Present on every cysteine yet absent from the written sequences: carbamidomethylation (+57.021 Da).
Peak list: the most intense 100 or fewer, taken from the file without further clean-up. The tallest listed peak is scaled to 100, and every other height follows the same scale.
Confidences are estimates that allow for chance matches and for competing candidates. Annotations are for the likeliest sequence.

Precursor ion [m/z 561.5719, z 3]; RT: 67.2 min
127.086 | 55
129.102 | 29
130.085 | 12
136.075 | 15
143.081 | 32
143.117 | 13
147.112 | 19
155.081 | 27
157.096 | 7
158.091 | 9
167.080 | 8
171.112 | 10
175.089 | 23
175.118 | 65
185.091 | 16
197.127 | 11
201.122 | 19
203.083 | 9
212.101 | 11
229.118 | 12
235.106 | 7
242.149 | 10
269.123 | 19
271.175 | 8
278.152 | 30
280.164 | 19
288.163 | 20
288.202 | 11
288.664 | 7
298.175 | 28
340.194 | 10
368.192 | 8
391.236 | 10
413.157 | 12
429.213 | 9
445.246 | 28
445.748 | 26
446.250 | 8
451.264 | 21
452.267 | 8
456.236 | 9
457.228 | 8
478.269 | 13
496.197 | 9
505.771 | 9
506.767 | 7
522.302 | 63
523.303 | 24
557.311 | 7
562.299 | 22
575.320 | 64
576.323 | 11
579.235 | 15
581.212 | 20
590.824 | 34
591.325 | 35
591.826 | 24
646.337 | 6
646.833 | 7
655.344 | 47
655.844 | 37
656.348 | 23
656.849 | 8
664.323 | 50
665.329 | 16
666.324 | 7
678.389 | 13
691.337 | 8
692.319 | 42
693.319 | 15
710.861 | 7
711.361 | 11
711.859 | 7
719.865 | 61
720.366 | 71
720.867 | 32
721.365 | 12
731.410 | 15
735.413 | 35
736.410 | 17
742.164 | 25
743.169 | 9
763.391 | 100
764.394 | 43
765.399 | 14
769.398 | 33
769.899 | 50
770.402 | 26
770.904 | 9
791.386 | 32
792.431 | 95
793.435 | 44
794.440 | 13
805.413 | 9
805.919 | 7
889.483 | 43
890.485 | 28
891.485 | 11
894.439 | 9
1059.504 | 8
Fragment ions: 129.102 y1-H2O+, 130.085 y1-NH3+, 147.112 y1+, 175.089 a2+, 203.083 b2+, 278.152 y2+, 288.163 y5++, 288.664 y5++ isotope, 391.236 y3+, 478.269 y4+, 557.311 y5-H2O+, 575.320 y5+, 576.323 y5+ isotope, 731.410 y7+, 742.164 b7+, 743.169 b7+ isotope
Peptide candidates:
  AMEGDQGPLGVPSIMK + an iron(III) ion in place of three protons (+52.911 Da) (site open)	0.40

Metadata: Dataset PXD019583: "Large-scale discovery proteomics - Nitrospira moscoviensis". Derived from Nitrospira moscoviensis. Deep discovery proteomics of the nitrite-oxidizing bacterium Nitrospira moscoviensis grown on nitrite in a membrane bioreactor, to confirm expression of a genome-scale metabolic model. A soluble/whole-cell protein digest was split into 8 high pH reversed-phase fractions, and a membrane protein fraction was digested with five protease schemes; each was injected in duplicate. Experimental condition: run type: fraction series; strain: M-1; genome: NZ_CP011801.1; material: cells; medium: NOB mineral salts medium with nitrite; setting: membrane bioreactor, steady state; extract: soluble protein fraction, high pH reversed-phase fractionated; fraction: high pH fraction 4. Proteolysis: trypsin. Run on Q Exactive.